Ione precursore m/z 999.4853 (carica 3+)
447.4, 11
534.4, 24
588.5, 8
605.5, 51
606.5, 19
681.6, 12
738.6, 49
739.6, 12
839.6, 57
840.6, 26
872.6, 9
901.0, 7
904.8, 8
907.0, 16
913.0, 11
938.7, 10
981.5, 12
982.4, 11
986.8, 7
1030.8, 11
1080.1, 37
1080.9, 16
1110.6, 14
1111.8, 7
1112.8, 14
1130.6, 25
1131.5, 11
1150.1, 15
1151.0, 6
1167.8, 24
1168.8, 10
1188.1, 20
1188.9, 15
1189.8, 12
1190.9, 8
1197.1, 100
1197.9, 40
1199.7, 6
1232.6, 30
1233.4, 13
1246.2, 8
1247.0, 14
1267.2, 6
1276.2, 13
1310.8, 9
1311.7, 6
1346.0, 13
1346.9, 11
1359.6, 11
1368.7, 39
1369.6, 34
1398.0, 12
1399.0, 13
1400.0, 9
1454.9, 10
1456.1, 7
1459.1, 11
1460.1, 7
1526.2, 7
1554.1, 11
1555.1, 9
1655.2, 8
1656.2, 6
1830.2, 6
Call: NFPFVPGLEGMGVIEELGDGVTGFSSGQR (firm, 99%)
Chemical formula: C133H202N34O43S
Precursor mass error: -1.5 ppm
Backbone bonds with an ion: 14 of 28
Organism: Selaginella moellendorffii
Order not shown by the fragments: N1-F4, P6-L8, E9-M11, G12-V13, E15-L17, D19-G20, S26-R29
Fragment assignments:
447.4  y4
534.4  y5
588.5  b5-NH3
605.5  b5
606.5  b5 iso1
681.6  y6
738.6  y7
739.6  y7 iso1
839.6  y8
840.6  y8 iso1
872.6  b8
904.8  y18++
938.7  y9
1110.6  y11
1111.8  y11 iso1
1167.8  y12
1168.8  y12 iso1
1246.2  y25++
1346.0  b13
1346.9  b13 iso1
1459.1  b14
1460.1  b14 iso1
1830.2  b17

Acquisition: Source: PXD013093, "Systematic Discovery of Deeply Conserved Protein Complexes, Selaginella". The sample originates from Selaginella moellendorffii. Sample details: run type: fraction series; material: green tissue; extract: native protein extract, size exclusion chromatography; fraction: SEC fraction 23. The protease here was trypsin. The mass spectrometer was Orbitrap Fusion Lumos. MS2 resolution: low (0.5 m/z tolerance).